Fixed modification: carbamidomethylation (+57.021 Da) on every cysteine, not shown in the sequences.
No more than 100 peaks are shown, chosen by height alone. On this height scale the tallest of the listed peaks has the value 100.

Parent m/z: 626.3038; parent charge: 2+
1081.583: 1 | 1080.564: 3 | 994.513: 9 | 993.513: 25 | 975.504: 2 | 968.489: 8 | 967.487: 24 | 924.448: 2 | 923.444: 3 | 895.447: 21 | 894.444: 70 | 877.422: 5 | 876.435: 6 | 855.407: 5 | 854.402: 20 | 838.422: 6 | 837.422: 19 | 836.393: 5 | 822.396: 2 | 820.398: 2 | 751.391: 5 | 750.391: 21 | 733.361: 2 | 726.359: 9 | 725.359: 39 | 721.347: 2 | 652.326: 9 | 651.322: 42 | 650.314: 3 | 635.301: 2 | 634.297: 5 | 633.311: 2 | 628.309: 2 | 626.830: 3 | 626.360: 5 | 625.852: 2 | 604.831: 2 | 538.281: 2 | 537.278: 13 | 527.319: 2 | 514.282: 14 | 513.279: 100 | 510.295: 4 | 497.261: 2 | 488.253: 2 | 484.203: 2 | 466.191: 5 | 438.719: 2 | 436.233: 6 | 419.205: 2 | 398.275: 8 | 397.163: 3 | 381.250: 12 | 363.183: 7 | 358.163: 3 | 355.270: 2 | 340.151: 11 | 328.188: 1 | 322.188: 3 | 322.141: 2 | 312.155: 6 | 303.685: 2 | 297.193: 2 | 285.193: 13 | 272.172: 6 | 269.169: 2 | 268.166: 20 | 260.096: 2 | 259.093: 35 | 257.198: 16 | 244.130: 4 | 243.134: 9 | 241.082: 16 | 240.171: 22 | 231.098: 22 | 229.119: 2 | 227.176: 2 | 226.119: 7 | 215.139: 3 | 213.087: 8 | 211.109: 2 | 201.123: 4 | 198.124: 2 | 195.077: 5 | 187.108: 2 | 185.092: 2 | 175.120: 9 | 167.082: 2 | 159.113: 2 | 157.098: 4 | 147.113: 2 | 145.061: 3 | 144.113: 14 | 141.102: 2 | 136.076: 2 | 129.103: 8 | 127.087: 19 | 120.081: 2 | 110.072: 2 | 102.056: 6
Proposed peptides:
1. EEVGSVNTNFR 99%
Modified residues: none
Explained intensity: 48%
Cleavages seen: 9 of 10
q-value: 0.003
Measured neutral mass: 1250.593 Da
Peptide ends: one end was not made by the enzyme
Identified fragments: 175.120: y1 +R, 322.188: y2 +F, 436.233: y3 +N, 537.278: y4 +T, 651.322: y5 +N, 750.391: y6 +V, 837.422: y7 +S, 894.444: y8 +G, 993.513: y9 +V, 497.261: y9²⁺, 259.093: b2 +EE, 358.163: b3 +V, 419.205: y3-NH3, 633.311: y5-H2O, 634.297: y5-NH3, 733.361: y6-NH3, 820.398: y7-NH3, 876.435: y8-H2O, 877.422: y8-NH3, 438.719: y8-H2O²⁺, 975.504: y9-H2O, 488.253: y9-H2O²⁺, 241.082: b2-H2O, 340.151: b3-H2O, 484.203: b5-H2O, 102.056: a1, 231.098: a2, 129.103: int(VG-CO), 145.061: int(GS), 157.098: int(VG), 159.113: int(SV-CO), 187.108: int(SV), 201.123: int(EV-CO), 211.109: int(EV-H2O), 226.119: int(VGS-H2O), 229.119: int(EV), 244.130: int(VGS), 120.081: immonium F, 260.096: b2+i, 538.281: y4+i, 635.301: y5-NH3+i, 652.326: y5+i, 751.391: y6+i, 838.422: y7+i, 895.447: y8+i, 994.513: y9+i

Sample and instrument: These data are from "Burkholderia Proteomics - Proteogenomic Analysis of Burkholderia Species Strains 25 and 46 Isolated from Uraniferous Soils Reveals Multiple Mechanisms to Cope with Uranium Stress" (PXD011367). The sample is from Burkholderia sp. H5.7(2011). Experimental condition: strain: SRS-46; genome: SAMN08567954; material: cells; treatment: untreated (no uranium); dose: 0 µM uranium; time: 1 day; medium: 4 M medium with 0.04% yeast extract. The proteins underwent trypsin digestion. Instrument: Q Exactive.